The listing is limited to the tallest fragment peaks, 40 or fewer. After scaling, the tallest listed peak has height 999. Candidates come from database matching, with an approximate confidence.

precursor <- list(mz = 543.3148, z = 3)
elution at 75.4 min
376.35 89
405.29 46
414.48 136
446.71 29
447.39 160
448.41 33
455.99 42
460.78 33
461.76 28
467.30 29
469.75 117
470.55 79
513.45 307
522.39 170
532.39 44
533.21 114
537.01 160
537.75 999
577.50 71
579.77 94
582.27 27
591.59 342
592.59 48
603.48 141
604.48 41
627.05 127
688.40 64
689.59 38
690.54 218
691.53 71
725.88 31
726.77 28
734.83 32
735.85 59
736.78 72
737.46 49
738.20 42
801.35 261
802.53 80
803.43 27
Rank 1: (+229.16)-GLC(+57.02)GAIHSGVAK(+229.16)
Reliability: 99%
Next best: nothing close
Mods: a TMT 6/10/11-plex tag on the N-terminus, carbamidomethylation on C3 and a TMT 6/10/11-plex tag on K12
Intensity explained: 64%
Neutral mass: 1626.923 Da
Peaks accounted for:
ion	m/z
y1	376.35
y6 2+	414.48
y2	447.39
y2 13C	448.41
b7 2+	469.75
b8 2+	513.45
a3	532.39
precursor-H2O 3+	537.75
b10 2+	591.59
y4	603.48
y4 13C	604.48
b11 2+	627.05
b5	688.40
b5 13C	689.59
y5	690.54
y5 13C	691.53

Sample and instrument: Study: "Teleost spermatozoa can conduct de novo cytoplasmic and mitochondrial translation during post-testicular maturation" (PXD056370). Sample source (organism): Sparus aurata. enzyme=trypsin. Fragmentation = CID. Fragment tolerance: 0.5 m/z.